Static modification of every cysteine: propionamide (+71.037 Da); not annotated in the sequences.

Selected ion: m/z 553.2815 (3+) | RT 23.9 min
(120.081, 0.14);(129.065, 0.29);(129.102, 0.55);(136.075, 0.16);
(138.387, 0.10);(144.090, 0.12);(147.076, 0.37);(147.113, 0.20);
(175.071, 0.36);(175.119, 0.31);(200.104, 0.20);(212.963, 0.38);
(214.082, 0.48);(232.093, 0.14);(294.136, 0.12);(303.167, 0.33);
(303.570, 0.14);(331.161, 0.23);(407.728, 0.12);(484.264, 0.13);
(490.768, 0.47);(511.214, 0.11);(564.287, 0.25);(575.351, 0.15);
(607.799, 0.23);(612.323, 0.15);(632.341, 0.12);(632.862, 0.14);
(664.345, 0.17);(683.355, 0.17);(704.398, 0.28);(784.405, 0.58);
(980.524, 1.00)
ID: SSGVISM[+15.9949]PVTAQATHR (0.99)
PTMs: oxidation on M7
Molecular formula: C68H116N22O24S
Theoretical neutral mass: 1656.8254 Da
Bond coverage: 11 of 15
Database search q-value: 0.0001
Measured neutral mass: 1656.823 Da
Stretches of unproven order: P8-V9, A13-H15
Identified fragments:
| m/z | ion |
|---|---|
| 147.076 | a2 |
| 175.071 | b2 |
| 175.119 | y1 |
| 200.104 | internal AQ |
| 214.082 | b3-18 |
| 232.093 | b3 |
| 303.167 | a4 |
| 331.161 | b4 |
| 484.264 | y4 |
| 490.768 | y9^2+ |
| 564.287 | y10^2+ |
| 607.799 | y11^2+ |
| 612.323 | y5 |
| 632.341 | y12-64^2+ |
| 664.345 | y12^2+ |
| 683.355 | y6 |
| 784.405 | y7 |
| 980.524 | y9 |

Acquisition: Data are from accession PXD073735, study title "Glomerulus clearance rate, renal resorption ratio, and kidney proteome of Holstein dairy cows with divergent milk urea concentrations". Organism: Bos taurus. Sample details: strain: German Holstein; material: kidney cortex and medulla; medium: total mixed ration, 15% crude protein. The protein sample was treated with trypsin for digestion. Acquisition instrument: Q Exactive HF.